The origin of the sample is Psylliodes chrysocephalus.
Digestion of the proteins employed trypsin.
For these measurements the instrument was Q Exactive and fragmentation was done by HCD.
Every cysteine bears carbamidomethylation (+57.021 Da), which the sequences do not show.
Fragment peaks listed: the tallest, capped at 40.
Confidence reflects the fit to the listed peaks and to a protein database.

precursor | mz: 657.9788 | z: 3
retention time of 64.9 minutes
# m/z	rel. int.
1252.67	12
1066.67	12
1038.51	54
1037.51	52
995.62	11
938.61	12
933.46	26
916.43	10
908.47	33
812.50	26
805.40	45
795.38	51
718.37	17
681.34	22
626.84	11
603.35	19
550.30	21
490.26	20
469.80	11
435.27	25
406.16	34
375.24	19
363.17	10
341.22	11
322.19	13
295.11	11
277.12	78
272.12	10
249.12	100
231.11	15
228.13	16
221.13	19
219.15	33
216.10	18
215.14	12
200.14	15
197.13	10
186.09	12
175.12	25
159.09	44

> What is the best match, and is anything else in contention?
NTFNTFWQQSDIDLSR (almost certain)

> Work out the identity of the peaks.
  159.09 W immonium
  175.12 y1
  216.10 b2
  363.17 b3
  375.24 y3
  490.26 y4
  603.35 y5
  718.37 y6
  805.40 y7
  933.46 y8
Probable co-eluting peptide: FEELNMDLFR, charge 2, m/z 657.31; its peaks: b2 277.12, y2 322.19, b3 406.16, y3 435.27, y4 550.30, y5 681.34, y6 795.38, y7 908.47, y8 1037.51